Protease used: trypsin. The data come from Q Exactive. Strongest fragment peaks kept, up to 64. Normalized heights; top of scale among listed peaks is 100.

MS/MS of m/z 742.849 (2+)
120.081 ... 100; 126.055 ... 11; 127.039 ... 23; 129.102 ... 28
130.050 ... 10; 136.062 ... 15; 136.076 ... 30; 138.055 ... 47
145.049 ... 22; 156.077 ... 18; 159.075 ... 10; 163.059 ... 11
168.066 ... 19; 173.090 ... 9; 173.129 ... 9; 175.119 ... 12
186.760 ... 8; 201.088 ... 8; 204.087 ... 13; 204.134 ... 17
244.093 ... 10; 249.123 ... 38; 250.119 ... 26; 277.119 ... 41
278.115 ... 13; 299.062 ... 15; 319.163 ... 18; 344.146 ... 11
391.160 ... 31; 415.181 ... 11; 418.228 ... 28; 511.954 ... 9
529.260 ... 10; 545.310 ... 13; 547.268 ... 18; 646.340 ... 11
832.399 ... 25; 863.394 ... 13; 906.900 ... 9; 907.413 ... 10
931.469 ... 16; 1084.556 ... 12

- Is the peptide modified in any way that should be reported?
  No modifications to list.

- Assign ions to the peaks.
  120.081	imm(F)
277.119	b2
249.123	a2
391.160	b3
136.076	imm(Y)
418.228	y4
129.102	y1-H2O
250.119	int NY-CO
832.399	y8
547.268	y5
319.163	y3
204.134	y2
931.469	y9
278.115	int NY
344.146	int DVE
646.340	y6
415.181	int ADVE
244.093	int EN
529.260	y5-H2O

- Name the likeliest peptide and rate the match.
  FENYVADVEVDGK, 0.99

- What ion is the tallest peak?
  It is imm(F) at m/z 120.081: the immonium ion of phenylalanine.

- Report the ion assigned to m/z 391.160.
  It is b3 at m/z 391.160: the first 3 residues (FEN), charge 1+.